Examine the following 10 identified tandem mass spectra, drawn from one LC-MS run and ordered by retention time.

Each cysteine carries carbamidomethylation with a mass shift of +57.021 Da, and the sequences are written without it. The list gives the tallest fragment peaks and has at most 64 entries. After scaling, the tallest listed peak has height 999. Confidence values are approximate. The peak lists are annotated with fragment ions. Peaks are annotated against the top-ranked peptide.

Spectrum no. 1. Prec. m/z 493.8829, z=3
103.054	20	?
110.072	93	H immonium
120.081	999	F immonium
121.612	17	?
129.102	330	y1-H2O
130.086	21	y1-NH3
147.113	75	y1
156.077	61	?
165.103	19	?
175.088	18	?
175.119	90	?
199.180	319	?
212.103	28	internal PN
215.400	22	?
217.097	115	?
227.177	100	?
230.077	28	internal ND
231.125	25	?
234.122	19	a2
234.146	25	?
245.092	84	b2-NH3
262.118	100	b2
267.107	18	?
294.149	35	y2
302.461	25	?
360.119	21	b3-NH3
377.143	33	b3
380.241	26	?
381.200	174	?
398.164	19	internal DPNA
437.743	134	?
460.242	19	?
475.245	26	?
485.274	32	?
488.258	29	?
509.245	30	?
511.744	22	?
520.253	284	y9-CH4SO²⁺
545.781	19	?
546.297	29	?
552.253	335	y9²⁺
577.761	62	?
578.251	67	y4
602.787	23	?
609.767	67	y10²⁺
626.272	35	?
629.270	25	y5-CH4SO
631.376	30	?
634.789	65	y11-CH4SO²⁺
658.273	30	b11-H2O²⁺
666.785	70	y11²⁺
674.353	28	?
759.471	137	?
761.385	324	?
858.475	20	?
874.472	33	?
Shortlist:
1. FNDPNAKDM[Oxidation]HM[Oxidation]K (0.99)
Matched intensity: 57%
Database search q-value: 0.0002
Measured neutral mass: 1478.627 Da
Likely co-fragmented peptide: ILSQQKDR (2+), giving 175.119 is y1 | 227.177 is b2 | 546.297 is y4 | 674.353 is y5 | 761.385 is y6 | 874.472 is y7

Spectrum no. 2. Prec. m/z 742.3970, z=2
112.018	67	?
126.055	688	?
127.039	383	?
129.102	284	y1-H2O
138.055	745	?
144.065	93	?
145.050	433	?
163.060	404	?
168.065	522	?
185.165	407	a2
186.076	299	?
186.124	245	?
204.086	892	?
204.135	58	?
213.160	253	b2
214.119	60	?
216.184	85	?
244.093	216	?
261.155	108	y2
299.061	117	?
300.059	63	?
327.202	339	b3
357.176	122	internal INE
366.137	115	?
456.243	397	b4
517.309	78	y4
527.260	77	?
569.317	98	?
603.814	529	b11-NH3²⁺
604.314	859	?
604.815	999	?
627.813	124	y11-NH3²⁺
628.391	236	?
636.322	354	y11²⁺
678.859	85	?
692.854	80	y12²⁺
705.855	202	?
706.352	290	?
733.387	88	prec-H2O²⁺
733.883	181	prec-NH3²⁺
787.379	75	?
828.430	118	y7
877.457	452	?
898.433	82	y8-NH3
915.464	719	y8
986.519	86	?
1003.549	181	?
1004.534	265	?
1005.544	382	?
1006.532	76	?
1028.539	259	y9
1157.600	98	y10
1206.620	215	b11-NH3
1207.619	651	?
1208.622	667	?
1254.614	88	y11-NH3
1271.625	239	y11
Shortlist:
1. VINEISSSHKQNK (0.99)
Matched intensity: 32%
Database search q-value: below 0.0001
Organism: Nasonia vitripennis
Measured neutral mass: 1482.779 Da

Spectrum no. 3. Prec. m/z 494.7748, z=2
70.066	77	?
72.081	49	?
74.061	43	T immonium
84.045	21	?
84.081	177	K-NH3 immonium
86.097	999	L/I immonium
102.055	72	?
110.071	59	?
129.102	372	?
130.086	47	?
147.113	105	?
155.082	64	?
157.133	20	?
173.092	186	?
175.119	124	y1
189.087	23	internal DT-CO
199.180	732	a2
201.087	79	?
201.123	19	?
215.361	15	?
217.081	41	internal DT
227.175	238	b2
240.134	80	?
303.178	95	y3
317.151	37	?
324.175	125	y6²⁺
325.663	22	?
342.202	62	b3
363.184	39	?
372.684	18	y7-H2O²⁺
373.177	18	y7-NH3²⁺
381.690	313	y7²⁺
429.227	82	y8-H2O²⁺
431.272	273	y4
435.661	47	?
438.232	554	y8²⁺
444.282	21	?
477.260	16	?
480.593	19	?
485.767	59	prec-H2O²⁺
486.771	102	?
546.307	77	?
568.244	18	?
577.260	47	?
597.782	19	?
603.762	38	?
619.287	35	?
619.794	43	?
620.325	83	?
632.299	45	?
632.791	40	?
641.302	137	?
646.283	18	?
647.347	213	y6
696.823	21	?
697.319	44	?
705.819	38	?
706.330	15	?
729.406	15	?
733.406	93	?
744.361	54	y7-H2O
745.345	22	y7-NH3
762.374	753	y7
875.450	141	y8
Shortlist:
1. ILDTDKGAR (0.99)
Matched intensity: 68%
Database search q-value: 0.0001
Measured neutral mass: 987.535 Da

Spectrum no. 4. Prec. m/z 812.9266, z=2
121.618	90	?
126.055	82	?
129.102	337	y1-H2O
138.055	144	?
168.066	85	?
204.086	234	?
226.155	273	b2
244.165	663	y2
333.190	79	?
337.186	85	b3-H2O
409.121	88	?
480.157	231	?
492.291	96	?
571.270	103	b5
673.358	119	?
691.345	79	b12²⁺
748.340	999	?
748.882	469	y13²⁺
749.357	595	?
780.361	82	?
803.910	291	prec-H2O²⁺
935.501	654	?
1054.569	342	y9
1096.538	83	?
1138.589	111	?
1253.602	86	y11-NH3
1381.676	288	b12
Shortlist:
1. KPESEPVKVEEEPK (0.90)
Matched intensity: 44%
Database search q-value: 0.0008
Organism: Nasonia vitripennis
Measured neutral mass: 1623.839 Da

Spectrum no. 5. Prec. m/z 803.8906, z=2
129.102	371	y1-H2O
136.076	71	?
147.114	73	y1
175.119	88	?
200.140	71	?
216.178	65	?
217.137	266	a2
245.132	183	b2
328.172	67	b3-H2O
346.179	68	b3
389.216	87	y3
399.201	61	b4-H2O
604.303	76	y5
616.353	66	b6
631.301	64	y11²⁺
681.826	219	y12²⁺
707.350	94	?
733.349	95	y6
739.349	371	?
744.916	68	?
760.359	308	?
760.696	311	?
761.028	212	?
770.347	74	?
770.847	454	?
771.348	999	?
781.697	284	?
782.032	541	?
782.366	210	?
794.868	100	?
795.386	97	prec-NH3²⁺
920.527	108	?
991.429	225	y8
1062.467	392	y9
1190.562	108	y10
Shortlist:
1. MLTAKAEEESQNQK (0.99)
Matched intensity: 36%
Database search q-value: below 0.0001
Organism: Nasonia vitripennis
Measured neutral mass: 1605.767 Da

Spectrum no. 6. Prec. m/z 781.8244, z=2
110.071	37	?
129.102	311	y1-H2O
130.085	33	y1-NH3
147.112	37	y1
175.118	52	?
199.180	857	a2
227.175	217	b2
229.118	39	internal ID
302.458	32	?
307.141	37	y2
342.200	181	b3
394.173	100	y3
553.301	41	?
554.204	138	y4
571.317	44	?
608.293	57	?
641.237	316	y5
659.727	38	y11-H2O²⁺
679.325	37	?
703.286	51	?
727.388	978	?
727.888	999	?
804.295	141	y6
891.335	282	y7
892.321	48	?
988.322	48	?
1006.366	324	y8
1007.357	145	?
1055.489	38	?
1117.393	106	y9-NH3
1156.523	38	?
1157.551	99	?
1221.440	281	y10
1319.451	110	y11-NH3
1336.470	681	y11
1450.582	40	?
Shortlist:
1. IIDSQDSYSCSCK (0.99)
Matched intensity: 60%
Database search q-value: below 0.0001
Organism: Nasonia vitripennis
Measured neutral mass: 1561.634 Da

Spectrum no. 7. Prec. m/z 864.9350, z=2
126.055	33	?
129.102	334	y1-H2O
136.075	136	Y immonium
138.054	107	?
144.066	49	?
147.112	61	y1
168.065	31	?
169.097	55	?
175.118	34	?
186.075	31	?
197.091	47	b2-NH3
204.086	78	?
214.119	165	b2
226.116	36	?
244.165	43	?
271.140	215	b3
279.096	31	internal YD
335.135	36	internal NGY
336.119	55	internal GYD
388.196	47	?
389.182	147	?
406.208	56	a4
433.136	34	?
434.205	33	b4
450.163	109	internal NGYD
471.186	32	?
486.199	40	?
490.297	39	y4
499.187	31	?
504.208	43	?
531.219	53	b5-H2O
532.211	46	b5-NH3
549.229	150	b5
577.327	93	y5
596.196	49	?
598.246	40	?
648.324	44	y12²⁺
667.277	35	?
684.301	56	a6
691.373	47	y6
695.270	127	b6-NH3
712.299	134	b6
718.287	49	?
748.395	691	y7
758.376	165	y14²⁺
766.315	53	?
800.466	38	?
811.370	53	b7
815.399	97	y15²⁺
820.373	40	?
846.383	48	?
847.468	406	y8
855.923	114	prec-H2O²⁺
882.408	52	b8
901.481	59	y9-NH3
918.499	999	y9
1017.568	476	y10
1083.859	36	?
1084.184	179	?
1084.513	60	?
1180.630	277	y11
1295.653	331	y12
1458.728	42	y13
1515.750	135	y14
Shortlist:
1. VNGYDYVAVGNSTNKK (0.99)
Matched intensity: 80%
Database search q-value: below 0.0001
Organism: Nasonia vitripennis
Measured neutral mass: 1727.855 Da

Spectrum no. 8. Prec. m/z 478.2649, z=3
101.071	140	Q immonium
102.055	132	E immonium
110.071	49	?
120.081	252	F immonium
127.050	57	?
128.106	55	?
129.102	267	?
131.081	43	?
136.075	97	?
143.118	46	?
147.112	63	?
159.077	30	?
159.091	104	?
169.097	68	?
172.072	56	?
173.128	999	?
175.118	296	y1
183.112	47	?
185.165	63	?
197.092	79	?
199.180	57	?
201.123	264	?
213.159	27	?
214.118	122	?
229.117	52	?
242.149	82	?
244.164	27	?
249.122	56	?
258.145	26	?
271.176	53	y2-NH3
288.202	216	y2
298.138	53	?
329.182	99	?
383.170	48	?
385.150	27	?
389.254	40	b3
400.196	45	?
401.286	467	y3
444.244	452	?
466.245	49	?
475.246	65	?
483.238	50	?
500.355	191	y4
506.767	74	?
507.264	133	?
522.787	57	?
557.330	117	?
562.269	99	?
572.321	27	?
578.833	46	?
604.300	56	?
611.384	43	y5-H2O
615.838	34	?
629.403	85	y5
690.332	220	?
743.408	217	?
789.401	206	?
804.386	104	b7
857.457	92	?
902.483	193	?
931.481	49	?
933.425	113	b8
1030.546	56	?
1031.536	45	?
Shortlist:
1. KFLQDGDEVIIR (0.99)
Matched intensity: 28%
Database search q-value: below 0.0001
Organism: Nasonia vitripennis
Measured neutral mass: 1431.773 Da

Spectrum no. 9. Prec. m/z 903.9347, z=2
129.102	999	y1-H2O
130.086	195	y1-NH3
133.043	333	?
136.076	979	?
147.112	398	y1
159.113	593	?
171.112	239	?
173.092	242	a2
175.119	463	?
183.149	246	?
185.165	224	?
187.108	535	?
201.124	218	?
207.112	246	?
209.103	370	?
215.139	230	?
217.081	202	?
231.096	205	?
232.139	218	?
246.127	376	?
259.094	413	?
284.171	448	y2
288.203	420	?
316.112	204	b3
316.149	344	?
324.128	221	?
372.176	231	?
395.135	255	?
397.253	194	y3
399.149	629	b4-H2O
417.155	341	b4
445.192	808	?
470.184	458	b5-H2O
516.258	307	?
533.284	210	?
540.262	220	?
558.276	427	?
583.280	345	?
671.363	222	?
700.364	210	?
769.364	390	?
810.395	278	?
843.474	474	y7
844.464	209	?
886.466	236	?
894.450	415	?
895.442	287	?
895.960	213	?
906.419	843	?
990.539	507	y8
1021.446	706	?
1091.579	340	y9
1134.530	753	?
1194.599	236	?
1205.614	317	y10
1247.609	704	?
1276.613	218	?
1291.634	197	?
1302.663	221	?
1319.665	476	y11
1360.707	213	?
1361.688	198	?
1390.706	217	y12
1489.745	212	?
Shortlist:
1. [Acetyl]-ASDTANNTFGFELLHK (0.99)
Matched intensity: 28%
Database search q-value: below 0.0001
Organism: Nasonia vitripennis
Measured neutral mass: 1805.855 Da
Likely co-fragmented peptide: SVEEILLDHWSTYGR (2+), giving 175.119 is y1 | 187.108 is b2 | 232.139 is y2 | 316.149 is b3 | 445.192 is b4 | 558.276 is b5 | 583.280 is y5 | 906.419 is y7 | 1021.446 is y8 | 1134.530 is y9 | 1247.609 is y10

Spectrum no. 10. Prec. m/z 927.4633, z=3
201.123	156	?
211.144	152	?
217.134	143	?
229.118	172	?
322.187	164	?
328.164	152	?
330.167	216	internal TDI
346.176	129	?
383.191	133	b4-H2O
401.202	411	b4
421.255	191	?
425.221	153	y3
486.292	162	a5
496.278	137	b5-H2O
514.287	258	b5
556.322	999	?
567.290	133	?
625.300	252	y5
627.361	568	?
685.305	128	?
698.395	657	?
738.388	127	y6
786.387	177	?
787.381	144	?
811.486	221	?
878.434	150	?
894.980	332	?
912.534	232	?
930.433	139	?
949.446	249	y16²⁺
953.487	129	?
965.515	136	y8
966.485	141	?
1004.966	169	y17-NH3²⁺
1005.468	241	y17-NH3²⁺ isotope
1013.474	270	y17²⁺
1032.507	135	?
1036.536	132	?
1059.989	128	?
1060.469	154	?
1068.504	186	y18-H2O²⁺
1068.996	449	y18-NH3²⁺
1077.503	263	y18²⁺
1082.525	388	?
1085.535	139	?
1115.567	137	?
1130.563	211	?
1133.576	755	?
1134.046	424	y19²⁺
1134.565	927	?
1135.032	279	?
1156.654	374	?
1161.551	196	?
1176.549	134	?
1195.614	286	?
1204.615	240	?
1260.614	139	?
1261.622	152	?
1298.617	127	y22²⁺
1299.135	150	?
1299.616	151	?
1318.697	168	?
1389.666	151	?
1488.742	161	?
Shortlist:
1. IATDIIQQENTDDETKNLIAEFMK (0.90)
Matched intensity: 28%
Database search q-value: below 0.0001
Organism: Nasonia vitripennis
Measured neutral mass: 2779.368 Da

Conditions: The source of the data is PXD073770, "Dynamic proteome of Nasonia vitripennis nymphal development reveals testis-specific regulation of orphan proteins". The specimen is from Nasonia vitripennis. Proteomic profiling of heads, legs and testes of Nasonia vitripennis males across four successive pupal stages (white, red-eyed white, bicolor, black nymph), with a focus on testis differentiation. Each tissue and stage was sampled as three independent pools of 64 wasps. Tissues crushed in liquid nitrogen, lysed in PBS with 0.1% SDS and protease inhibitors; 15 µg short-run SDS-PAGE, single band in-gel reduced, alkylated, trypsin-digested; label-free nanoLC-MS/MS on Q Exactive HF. Peptides were produced with trypsin as the protease. The data come from Q Exactive HF.